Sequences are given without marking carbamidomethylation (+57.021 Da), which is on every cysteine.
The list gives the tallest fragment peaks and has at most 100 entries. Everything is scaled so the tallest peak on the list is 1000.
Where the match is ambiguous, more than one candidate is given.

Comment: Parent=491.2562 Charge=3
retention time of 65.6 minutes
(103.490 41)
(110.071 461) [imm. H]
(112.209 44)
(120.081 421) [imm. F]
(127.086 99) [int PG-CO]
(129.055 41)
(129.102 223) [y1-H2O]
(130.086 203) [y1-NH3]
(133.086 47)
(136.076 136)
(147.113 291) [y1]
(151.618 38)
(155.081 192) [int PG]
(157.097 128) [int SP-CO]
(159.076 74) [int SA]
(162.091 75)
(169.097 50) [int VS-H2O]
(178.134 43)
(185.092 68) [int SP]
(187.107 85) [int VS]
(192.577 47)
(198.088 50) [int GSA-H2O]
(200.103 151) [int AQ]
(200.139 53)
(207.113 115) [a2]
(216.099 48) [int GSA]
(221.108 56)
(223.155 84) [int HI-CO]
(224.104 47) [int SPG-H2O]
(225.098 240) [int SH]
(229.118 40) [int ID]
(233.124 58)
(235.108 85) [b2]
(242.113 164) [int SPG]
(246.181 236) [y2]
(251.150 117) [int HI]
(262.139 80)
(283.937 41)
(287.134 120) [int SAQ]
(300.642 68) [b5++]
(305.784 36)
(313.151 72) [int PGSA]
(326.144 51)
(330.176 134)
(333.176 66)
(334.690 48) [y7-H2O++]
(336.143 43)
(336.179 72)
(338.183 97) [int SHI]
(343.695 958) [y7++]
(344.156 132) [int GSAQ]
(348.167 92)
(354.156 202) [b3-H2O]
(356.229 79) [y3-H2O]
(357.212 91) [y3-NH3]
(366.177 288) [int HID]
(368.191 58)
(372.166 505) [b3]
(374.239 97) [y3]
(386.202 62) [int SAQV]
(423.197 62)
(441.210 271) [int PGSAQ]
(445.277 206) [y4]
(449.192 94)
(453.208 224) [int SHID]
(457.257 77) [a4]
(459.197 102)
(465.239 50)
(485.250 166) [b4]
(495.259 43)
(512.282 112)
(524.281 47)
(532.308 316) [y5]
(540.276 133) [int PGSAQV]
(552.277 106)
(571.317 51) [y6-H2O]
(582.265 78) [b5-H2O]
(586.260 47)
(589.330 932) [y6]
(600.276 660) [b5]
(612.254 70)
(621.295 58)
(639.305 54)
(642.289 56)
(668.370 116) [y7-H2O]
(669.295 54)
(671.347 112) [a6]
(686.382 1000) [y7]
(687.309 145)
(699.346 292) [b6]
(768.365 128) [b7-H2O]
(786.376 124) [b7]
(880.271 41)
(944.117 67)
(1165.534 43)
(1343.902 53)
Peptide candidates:
#1 FSHIDVSPGSAQVK (high, 99%)
Modified residues: none; Chemical formula: C65H102N18O21; Calculated mass: 1470.7467 Da; Matched intensity: 81%; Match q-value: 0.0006; Order not fixed by the main ion series: F1-S2

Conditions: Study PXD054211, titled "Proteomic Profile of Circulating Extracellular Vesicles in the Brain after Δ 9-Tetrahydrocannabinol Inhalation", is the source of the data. The biological material was derived from Rattus norvegicus. Recorded for this sample: strain: Wistar; material: cerebrospinal fluid extracellular vesicles; extract: size-exclusion EV isolation, RIPA lysis, tryptic digest. Proteolysis was carried out with trypsin. What were the spectra measured on? Q Exactive HF-X.